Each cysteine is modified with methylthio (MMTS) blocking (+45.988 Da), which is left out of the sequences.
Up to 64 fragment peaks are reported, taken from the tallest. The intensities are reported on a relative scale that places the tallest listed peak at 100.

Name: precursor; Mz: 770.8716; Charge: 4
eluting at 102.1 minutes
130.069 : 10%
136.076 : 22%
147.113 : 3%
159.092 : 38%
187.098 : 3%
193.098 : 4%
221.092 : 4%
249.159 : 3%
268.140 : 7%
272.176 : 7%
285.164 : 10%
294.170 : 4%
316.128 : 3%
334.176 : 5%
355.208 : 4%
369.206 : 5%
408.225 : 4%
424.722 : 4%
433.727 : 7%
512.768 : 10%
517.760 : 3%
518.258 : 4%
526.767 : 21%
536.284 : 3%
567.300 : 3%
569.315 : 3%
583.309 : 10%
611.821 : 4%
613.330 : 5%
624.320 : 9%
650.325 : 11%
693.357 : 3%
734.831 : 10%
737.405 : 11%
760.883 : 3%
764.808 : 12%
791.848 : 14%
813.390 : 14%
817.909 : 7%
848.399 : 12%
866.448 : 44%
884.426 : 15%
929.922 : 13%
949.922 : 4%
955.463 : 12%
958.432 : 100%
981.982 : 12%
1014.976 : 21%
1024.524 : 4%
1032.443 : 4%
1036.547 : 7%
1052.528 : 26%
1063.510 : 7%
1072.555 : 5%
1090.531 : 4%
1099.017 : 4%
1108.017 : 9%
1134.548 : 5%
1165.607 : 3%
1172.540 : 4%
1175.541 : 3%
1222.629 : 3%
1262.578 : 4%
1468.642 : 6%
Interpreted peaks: Y immonium at 136.076 | y1 at 147.113 | W immonium at 159.092 | b2-17 at 268.140 | b2 at 285.164 | EW internal at 316.128 | b7^2 at 369.206 | b8-18^2 at 424.722 | b8^2 at 433.727 | b9-18^2 at 517.760 | b9-17^2 at 518.258 | b9^2 at 526.767 | b5 at 567.300 | b10^2 at 583.309 | b11^2 at 611.821 | b6 at 624.320 | b7 at 737.405 | b8 at 866.448 | y16^2 at 929.922 | y17-17^2 at 949.922 | y17^2 at 958.432 | y18^2 at 1014.976 | a9 at 1024.524 | b9 at 1052.528 | y19-18^2 at 1099.017 | y19^2 at 1108.017 | b10 at 1165.607 | y20^2 at 1172.540 | b11 at 1222.629
Ranked matches:
1. QRPGQGLEWIGRIAPGSGSTYYNEM[Oxidation]FK with a sodium ion in place of a proton (+21.982 Da) (unlocalised): 0.25
2. QRPGQGLEWIGRIAP[Oxidation]GSGSTYYNEMFK + a sodium ion in place of a proton (+21.982 Da) (site open): 0.15
The fragments leave the site open.

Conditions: For digestion, trypsin was used. Measurements were performed with LTQ Orbitrap Elite as the instrument.